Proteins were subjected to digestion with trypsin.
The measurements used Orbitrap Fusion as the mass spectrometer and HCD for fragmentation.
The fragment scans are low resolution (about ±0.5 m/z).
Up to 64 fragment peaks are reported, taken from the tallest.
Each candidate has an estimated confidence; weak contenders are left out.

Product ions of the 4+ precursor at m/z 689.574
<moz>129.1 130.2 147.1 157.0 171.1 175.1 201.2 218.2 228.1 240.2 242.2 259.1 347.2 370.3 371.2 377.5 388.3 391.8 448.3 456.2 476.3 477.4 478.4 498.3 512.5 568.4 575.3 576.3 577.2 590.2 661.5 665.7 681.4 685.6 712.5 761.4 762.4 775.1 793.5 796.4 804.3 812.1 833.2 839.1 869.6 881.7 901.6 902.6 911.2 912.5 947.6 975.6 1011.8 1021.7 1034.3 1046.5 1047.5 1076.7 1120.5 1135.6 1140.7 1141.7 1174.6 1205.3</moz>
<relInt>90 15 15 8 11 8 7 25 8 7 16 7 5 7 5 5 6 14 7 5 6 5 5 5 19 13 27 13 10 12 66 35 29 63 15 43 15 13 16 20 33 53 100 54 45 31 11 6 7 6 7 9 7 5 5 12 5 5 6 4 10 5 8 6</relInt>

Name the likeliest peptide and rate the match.
LKQM[+15.9949]EDEKNSFREQLEEEEEAK
Est. probability: 0.99
Also possible: none

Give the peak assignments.
y1+ = 147.1, y2+ = 218.2, y3+ = 347.2, y4+ = 476.3, y13++ = 812.1, y14++ = 869.6, y16+++ = 665.7, y19+++ = 796.4, y20+++ = 839.1, b2+ = 242.2, b3+ = 370.3, b4++ = 259.1, b6+ = 761.4, b16++ = 1011.8, b18++ = 1140.7, b19++ = 1205.3, y1-H2O+ = 129.1, y2-NH3+ = 201.2, y17-H2O++ = 1046.5, y21+++ or b14-H2O++ = 881.7, b6+ M+1 = 762.4